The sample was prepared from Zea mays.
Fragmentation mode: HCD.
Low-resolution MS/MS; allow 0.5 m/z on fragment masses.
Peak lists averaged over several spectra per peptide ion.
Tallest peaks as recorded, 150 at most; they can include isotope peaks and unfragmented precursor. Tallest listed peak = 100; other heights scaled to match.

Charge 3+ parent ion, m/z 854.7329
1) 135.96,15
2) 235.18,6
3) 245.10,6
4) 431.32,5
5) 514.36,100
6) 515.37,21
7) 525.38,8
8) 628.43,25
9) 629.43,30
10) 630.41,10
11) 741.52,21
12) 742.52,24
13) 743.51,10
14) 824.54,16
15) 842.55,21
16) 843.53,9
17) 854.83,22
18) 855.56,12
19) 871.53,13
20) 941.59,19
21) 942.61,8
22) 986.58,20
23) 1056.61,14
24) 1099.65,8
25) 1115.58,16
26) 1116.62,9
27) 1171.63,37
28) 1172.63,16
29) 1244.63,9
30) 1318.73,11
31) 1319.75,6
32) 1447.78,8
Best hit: RQDLDLTVDDFEEDEIDPELR - 0.99
Modified residues: none
Monoisotopic mass: 2561.1769 Da
Ions assigned: {"514.36": "y4", "515.37": "y4 isotope", "628.43": "b5", "629.43": "y5", "630.41": "y5 isotope", "741.52": "b6", "742.52": "y6", "743.51": "y6 isotope", "824.54": "b7-H2O", "842.55": "b7", "843.53": "b7 isotope", "871.53": "y7", "941.59": "b8", "942.61": "b8 isotope", "986.58": "y8", "1056.61": "b9", "1115.58": "y9", "1116.62": "y9 isotope", "1171.63": "b10", "1172.63": "b10 isotope", "1244.63": "y10", "1318.73": "b11", "1319.75": "b11 isotope", "1447.78": "b12"}